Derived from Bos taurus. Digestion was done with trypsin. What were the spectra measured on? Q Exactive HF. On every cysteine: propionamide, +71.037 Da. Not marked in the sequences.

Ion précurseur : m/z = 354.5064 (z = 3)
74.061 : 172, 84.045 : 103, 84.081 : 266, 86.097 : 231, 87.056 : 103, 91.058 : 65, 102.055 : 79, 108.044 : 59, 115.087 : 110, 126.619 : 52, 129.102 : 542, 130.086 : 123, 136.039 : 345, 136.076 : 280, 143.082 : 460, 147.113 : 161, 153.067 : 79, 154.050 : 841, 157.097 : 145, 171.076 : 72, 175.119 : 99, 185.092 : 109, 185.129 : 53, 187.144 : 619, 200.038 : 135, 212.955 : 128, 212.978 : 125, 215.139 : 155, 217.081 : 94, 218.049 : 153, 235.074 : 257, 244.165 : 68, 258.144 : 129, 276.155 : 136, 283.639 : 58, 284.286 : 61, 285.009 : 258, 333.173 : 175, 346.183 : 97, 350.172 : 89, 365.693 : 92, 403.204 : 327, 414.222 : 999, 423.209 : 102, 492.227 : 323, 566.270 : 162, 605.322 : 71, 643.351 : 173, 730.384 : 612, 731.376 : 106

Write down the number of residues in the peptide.
The peptide is 9 residues long.

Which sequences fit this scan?
SM(+15.99)PSNERPK
Match confidence: near certain, 99%

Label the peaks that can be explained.
| m/z | ion |
|---|---|
| 74.061 | y1^2 |
| 84.045 | immonium E-18 |
| 84.081 | immonium K-17 |
| 87.056 | immonium N |
| 102.055 | immonium E |
| 129.102 | y1-18 |
| 130.086 | y1-17 |
| 147.113 | y1 |
| 171.076 | b2-64 |
| 235.074 | b2 |
| 244.165 | y2 |
| 333.173 | precursor-64^3 |
| 365.693 | y6^2 |
| 414.222 | y7^2 |
| 643.351 | y5 |
| 730.384 | y6 |

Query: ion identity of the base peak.
The ion at m/z 414.222 is y7^2, corresponding to the last 7 residues (PSNERPK), charge 2+.

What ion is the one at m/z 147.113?
You are looking at y1 at m/z 147.113, which corresponds to the last residue (K), charge 1+.

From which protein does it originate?
Lectin, mannose binding 1 (LMAN1, F1ME46), residues 515 to 523.

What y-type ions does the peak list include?
y1, y2, y5, y6 and y7.